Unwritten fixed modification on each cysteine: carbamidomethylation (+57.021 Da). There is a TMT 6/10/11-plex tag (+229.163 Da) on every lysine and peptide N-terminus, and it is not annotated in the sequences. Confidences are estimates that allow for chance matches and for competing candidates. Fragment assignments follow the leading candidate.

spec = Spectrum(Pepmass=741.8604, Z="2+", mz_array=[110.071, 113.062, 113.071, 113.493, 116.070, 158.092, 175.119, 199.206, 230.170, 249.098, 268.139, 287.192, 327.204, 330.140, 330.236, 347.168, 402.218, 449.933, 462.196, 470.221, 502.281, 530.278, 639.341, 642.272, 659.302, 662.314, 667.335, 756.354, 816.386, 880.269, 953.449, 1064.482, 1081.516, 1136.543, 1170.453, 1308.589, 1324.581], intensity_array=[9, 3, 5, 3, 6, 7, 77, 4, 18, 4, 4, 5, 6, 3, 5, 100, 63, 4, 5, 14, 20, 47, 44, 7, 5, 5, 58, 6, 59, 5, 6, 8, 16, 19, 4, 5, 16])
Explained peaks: y1 +R (175.119) | y3 +GD (347.168) | y4 +D (462.196) | y6 +SI (662.314) | y8 +PG (816.386) | y9 +H (953.449) | y10 +Q (1081.516) | b1 +G (287.192) | b2 +D (402.218) | b3 +Q (530.278) | b4 +H (667.335) | b9 (1136.543) | b11 +GD (1308.589) | y1-NH3 (158.092) | y3-NH3 (330.140) | y10-NH3 (1064.482) | a3 (502.281) | a4 (639.341) | H immonium (110.071) | intact tag (230.170)
Putative peptide: GDQHPGSIDGDR
Confidence: very strong
Elemental formula: C57[13C]4H96N19[15N]O23
Mass error: +0.0 ppm
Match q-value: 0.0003
Protein match: Non-receptor tyrosine-protein kinase TNK1 (TNK1, Q13470)
Position in protein: 462-473
Protein's organism: Homo sapiens
Stretches of unproven order: P5-G6, S7-I8, G10-D11

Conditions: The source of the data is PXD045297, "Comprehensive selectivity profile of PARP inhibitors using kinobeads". The sample originates from Homo sapiens. Conditions of this sample: material: lysate mix of HEK293, K-562, HepG2 cells and placenta; method: kinobeads pull-down, TMT labelled. enzyme=trypsin.